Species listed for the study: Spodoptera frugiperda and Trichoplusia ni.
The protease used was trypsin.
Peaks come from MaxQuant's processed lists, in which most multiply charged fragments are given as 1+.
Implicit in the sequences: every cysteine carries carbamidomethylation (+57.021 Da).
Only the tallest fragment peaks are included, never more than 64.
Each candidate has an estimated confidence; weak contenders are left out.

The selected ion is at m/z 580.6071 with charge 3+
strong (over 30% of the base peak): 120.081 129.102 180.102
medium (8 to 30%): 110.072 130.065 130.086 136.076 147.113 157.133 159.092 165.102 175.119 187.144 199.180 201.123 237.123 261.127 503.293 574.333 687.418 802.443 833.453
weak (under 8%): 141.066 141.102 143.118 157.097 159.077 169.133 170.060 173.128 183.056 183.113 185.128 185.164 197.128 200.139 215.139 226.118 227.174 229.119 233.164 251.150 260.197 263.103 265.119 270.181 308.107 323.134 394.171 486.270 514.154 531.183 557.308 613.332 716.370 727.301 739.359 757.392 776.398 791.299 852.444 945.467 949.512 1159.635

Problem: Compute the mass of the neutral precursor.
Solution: 1738.799 Da, where the mass equals 3 times (m/z − 1.00728).

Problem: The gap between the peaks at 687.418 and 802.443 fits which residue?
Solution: A residue mass of 115.027, that of aspartate (D), matches the observed gap of 115.025.

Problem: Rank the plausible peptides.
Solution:
#1 IM[Oxidation]WDNDFDIANNKK: 99%

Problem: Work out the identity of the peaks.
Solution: y1 +K at 147.113, y4 +NNK at 503.293, y5 +A at 574.333, y6 +I at 687.418, y7 +D at 802.443, y8 +F at 949.512, b2 +IM[Oxidation] at 261.127, b6 at 791.299, y1-H2O at 129.102, y1-NH3 at 130.086, y4-NH3 at 486.270, y5-NH3 at 557.308, b2-CH4SO at 197.128, b6-CH4SO at 727.301, internal WDND at 531.183, immonium F at 120.081, immonium W at 159.092

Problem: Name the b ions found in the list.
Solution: b2 and b6.

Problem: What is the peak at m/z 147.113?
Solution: The ion y1 accounts for m/z 147.113: the last residue (K), charge 1+.

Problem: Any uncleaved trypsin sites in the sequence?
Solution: Total missed: 1 (after K13).

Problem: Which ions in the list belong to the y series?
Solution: y1, y4, y5, y6, y7 and y8.